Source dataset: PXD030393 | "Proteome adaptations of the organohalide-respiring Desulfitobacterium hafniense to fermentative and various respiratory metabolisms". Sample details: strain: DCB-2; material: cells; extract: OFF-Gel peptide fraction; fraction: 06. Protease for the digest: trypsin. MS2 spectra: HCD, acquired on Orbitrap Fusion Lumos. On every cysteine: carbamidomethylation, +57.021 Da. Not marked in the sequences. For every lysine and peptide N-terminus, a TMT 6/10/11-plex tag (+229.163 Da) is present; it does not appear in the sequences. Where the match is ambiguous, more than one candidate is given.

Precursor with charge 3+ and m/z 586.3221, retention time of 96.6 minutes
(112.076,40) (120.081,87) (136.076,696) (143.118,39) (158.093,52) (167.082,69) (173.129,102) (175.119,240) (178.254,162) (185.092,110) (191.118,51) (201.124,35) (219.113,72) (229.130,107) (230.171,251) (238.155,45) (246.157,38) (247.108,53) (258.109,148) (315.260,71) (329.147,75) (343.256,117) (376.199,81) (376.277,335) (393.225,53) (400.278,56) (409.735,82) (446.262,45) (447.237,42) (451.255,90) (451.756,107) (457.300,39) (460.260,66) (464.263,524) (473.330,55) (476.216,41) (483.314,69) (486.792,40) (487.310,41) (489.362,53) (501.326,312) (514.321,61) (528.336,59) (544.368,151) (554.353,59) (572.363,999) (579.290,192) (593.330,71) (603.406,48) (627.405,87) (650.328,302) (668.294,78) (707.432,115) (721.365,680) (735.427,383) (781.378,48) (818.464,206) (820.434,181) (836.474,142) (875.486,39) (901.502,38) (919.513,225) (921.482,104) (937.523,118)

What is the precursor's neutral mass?
It comes to 1755.944 Da, via (m/z − 1.00728) × 3.

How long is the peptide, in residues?
It contains 15 residues.

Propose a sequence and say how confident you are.
IGTAYTTVAADAFAR [0.99]

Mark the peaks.
y1 (175.12) | y2 (246.16) | y3 (393.23) | y4 (464.26) | y5 (579.29) | y6 (650.33) | y7 (721.37) | y8 (820.43) | y9 (921.48) | b1 (343.26) | b2 (400.28) | b3 (501.33) | b4 (572.36) | b5 (735.43) | b6 (836.47) | b7 (937.52) | y1-NH3 (158.09) | y2-NH3 (229.13) | y3-NH3 (376.20) | y4-NH3 (447.24) | b3-H2O (483.31) | b4-H2O (554.35) | b6-H2O (818.46) | b7-H2O (919.51) | a1 (315.26) | a3 (473.33) | a4 (544.37) | a5 (707.43) | internal TV-CO (173.13) | internal AF-CO (191.12) | internal TV (201.12) | internal AF (219.11) | internal AAD (258.11) | internal AADA (329.15) | immonium F (120.08) | immonium Y (136.08) | intact tag (230.17)